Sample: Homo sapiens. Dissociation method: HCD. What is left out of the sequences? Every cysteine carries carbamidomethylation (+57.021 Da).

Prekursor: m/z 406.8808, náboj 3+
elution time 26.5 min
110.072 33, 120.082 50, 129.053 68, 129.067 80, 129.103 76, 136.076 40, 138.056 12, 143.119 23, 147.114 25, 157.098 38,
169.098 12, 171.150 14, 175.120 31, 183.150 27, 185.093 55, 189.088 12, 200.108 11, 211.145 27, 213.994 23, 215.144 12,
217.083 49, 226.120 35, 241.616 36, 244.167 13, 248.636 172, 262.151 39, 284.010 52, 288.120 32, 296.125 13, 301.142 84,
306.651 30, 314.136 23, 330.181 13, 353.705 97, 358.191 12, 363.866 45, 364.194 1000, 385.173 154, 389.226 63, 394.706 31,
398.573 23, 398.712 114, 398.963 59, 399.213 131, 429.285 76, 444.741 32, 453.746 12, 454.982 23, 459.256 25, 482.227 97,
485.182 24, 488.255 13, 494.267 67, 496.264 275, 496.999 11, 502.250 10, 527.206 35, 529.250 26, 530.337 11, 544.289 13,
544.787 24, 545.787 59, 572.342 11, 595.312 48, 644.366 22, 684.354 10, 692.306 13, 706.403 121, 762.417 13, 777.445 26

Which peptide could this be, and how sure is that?
GAPSQ(+0.98)APLPHSR (0.99)

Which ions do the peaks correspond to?
ion	m/z
immonium H	110.072
b2	129.067
y1	175.120
y3^2	200.108
b3	226.120
y4^2	248.636
y2	262.151
int SQ(+0.98)A	288.120
int PSQ(+0.98)-H2O	296.125
int PSQ(+0.98)	314.136
y6^2	353.705
y10^3	364.194
int APSQ(+0.98)	385.173
y7^2	389.226
y3	399.213
y8-H2O^2	444.741
y8^2	453.746
int PSQ(+0.98)AP	482.227
y9-H2O^2	488.255
y4	496.264
y10^2	545.787
int PSQ(+0.98)APL	595.312
y6	706.403
y7	777.445